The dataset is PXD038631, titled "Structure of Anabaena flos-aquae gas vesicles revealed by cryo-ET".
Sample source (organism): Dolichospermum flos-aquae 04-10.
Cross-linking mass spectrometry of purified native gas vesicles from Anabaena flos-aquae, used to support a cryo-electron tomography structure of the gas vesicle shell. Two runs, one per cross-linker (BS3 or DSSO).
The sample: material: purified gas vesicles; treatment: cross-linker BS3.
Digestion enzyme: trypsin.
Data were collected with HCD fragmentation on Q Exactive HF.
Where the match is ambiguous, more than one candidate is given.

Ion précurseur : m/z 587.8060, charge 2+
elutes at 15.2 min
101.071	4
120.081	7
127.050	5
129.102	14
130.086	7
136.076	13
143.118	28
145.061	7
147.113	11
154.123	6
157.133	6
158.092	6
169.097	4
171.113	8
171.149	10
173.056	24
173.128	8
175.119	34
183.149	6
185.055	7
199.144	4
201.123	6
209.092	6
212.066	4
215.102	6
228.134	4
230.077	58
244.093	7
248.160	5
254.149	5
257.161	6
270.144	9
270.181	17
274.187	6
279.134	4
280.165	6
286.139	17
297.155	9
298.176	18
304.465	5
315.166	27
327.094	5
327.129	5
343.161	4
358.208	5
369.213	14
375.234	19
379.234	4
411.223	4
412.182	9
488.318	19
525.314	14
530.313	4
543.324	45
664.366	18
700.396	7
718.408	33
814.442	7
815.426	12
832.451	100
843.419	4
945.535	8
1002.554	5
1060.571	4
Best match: N[Deamidated]GGINETITVR (firm)
Molecular formula: C48H83N15O19
Theoretical neutral mass: 1173.5990 Da
Error: -1.3 ppm
Intensity explained: 57%
Protein's organism: Dolichospermum flos-aquae
Observed mass: 1173.597 Da
Order not fixed by the main ion series: N1-G2, E6-T7
Marked peaks: int(GI-CO) at 143.118, a2 at 145.061, y1-NH3 at 158.092, int(GI) at 171.113, b2 at 173.056, int(TV-CO) at 173.128, y1 at 175.119, int(TV) at 201.123, b3-H2O at 212.066, int(IN) at 228.134, b3 at 230.077, int(NE) at 244.093, y2-NH3 at 257.161, y2 at 274.187, a4 at 315.166, b4 at 343.161, y3-NH3 at 358.208, y3 at 375.234, y4 at 488.318, y6-H2O at 700.396, y6 at 718.408, y7-H2O at 814.442, y7-NH3 at 815.426, y7 at 832.451, y8 at 945.535, y9 at 1002.554